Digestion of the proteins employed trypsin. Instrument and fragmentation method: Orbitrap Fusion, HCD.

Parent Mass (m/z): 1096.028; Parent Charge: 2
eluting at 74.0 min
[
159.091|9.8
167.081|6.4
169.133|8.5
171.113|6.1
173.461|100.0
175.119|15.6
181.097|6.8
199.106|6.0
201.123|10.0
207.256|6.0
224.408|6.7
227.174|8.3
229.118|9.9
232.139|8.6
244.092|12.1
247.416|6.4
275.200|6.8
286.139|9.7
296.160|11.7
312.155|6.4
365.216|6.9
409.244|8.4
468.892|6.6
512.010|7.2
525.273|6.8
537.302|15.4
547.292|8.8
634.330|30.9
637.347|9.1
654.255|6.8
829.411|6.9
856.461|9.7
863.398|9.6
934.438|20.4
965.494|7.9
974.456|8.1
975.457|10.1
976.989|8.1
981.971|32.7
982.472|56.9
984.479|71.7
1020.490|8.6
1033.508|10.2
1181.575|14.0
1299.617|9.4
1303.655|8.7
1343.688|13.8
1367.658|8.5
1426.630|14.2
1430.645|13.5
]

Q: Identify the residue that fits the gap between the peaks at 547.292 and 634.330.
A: Observed difference: 87.038. Matching residue: serine (S). Residue mass: 87.032.

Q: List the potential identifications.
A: IDPPTLQMDFVANDSPFAGR
Probability correct: 0.99

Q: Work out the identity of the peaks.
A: {"175.12": "y1", "201.12": "a2", "229.12": "b2", "232.14": "y2", "296.16": "PPT internal", "409.24": "PPTL internal", "537.30": "PPTLQ internal", "547.29": "y5", "634.33": "y6", "637.35": "b6", "863.40": "y8", "934.44": "y9", "981.97": "y18^2+", "982.47": "y18^2+ M+1", "1033.51": "y10", "1426.63": "y13"}

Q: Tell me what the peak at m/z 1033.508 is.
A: m/z 1033.508 represents y10, namely the last 10 residues (VANDSPFAGR), charge 1+.

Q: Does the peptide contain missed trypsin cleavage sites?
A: None.

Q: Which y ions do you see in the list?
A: y1, y2, y5, y6, y8, y9, y10, y13 and y18.

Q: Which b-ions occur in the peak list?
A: b2 and b6.